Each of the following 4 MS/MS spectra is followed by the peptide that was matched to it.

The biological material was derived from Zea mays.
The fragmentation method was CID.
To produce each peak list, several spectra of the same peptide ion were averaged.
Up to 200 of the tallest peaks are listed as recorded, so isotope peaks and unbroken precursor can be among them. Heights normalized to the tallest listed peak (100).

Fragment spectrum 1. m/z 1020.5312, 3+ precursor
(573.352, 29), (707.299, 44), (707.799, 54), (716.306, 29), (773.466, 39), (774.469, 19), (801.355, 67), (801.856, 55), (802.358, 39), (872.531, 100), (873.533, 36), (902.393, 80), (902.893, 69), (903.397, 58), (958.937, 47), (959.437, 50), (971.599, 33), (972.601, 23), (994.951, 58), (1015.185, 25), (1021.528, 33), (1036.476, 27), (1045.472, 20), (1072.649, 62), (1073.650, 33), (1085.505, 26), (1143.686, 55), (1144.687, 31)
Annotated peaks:
- 573.352: y5
- 773.466: y7
- 872.531: y8
- 971.599: y9
- 1072.649: y10
- 1143.686: y11
- 716.306: b12^2
- 801.355: b14^2
- 902.393: b16^2
- 958.937: b17^2
- 707.299: b12-H2O^2
- 1085.505: b20-H2O^2
- 707.799: b12-H2O^2+i
- 774.469: y7+i
- 801.856: b14^2+i
- 802.358: b14^2+2i
- 873.533: y8+i
- 902.893: b16^2+i
- 903.397: b16^2+2i
- 959.437: b17^2+i
- 972.601: y9+i
- 1073.650: y10+i
- 1144.687: y11+i
Rank 1: YMQQHEDVELSALGMAIATVVTVAEILK
Confidence: good

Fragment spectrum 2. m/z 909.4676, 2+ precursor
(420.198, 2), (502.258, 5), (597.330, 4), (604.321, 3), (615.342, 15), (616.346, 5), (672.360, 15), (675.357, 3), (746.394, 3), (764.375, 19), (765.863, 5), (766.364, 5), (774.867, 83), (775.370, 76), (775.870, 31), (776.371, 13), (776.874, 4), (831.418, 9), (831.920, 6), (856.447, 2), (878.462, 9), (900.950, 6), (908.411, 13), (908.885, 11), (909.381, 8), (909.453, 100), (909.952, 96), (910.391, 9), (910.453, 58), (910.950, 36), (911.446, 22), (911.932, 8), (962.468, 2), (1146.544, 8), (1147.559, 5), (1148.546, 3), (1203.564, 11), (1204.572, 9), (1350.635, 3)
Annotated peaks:
- 420.198: y4
- 604.321: y6
- 675.357: y7
- 746.394: y8
- 962.468: y10
- 1146.544: y12
- 1203.564: y13
- 1350.635: y14
- 774.867: y16^2
- 831.418: y17^2
- 615.342: b6
- 672.360: b7
- 856.447: b9
- 765.863: y16-H2O^2
- 766.364: y16-NH3^2
- 597.330: b6-H2O
- 900.950: precursor-NH3^2
- 909.453: precursor^2
- 616.346: b6+i
- 775.370: y16^2+i
- 775.870: y16^2+2i
- 776.371: y16^2+3i
- 831.920: y17^2+i
- 909.952: precursor^2+i
- 910.453: precursor^2+2i
- 910.950: precursor^2+3i
- 1147.559: y12+i
- 1148.546: y12+2i
- 1204.572: y13+i
Rank 1: VGIPTFGPSSEAAALEGSK
Confidence: firm

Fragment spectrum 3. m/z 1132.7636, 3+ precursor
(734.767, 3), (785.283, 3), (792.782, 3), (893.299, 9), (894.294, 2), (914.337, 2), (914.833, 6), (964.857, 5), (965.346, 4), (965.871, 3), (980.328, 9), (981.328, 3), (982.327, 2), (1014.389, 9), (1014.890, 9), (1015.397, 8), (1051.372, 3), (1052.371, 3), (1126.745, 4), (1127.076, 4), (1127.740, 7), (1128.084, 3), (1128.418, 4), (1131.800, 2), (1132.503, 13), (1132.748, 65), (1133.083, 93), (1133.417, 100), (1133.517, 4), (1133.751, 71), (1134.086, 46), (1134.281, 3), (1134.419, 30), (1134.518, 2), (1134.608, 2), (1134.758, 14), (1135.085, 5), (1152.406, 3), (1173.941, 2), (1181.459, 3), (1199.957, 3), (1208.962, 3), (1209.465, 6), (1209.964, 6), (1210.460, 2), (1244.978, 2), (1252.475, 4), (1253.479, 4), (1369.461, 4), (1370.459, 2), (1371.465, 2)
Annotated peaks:
- 893.299: y7
- 980.328: y8
- 1051.372: y9
- 1152.406: y10
- 1369.461: y12
- 734.767: y13^2
- 914.337: y16^2
- 1181.459: b8
- 785.283: b12^2
- 964.857: b15^2
- 1014.389: b16^2
- 1208.962: b20^2
- 1252.475: b21^2
- 1199.957: b20-H2O^2
- 1126.745: precursor-H2O^3
- 1132.748: precursor^3
- 894.294: y7+i
- 965.346: b15^2+i
- 981.328: y8+i
- 982.327: y8+2i
- 1014.890: b16^2+i
- 1015.397: b16^2+2i
- 1052.371: y9+i
- 1127.076: precursor-H2O^3+i
- 1133.083: precursor^3+i
- 1133.417: precursor^3+2i
- 1133.751: precursor^3+3i
- 1209.465: b20^2+i
- 1209.964: b20^2+2i
- 1210.460: b20^2+3i
- 1370.459: y12+i
- 1371.465: y12+2i
Rank 1: VFQYWHC(+57.02)C(+57.02)GSEDPFDVGC(+57.02)TASPHC(+57.02)SYDD
Confidence: good

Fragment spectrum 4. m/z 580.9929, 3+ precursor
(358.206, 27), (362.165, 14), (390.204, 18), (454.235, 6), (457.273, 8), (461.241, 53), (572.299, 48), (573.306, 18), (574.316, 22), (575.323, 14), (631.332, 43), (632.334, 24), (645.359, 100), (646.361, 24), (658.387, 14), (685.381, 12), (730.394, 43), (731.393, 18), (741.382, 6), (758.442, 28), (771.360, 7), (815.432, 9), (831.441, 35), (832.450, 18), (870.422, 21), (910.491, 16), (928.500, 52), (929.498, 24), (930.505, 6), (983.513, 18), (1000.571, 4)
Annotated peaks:
- 390.204: y4
- 461.241: y5
- 645.359: y7
- 758.442: y8
- 1000.571: y10
- 741.382: b7
- 870.422: b8
- 983.513: b9
- 646.361: y7+i
Rank 1: WVGGVELELIAIATGGR
Confidence: good